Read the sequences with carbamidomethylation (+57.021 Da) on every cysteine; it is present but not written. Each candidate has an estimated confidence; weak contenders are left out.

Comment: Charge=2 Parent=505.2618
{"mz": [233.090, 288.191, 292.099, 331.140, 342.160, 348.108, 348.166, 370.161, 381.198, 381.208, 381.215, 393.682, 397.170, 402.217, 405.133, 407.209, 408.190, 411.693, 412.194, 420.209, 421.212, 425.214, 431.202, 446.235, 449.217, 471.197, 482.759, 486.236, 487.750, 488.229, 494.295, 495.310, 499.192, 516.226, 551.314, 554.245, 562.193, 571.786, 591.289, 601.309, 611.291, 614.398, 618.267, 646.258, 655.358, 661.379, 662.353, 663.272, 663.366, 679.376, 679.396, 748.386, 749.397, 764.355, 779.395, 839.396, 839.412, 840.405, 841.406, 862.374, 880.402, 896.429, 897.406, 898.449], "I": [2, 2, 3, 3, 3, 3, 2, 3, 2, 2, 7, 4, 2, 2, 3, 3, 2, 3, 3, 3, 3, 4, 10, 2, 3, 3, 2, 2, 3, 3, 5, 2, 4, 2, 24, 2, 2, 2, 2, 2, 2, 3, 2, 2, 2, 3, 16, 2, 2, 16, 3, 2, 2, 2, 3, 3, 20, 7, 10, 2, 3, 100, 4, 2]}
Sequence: IGCQGLFSK
Confidence: 0.99
Modifications: only the fixed ones
Formula: C44H72N12O13S
Monoisotopic mass: 1008.5063 Da
Mass error: +2.8 ppm
Intensity explained: 60%
Cleavages seen: 6 of 8
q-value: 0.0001
Organism: Candidatus Lokiarchaeum
Precursor neutral mass: 1008.509 Da
Residues the ladder does not order: F7-K9
Identified fragments:
- 896.429: y8
- 551.314: y5
- 839.412: y7
- 662.353: y6-NH3
- 679.376: y6
- 381.215: y3
- 494.295: y4
- 499.192: b5-NH3
- 331.140: b3
- 488.229: a5
- 420.209: y7^2
- 661.379: y6-H2O
- 411.693: y7-NH3^2
- 611.291: b6-H2O
- 516.226: b5

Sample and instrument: Species sampled: Candidatus Lokiarchaeum ossiferum. The protease used was trypsin. The peptides were measured on timsTOF HT.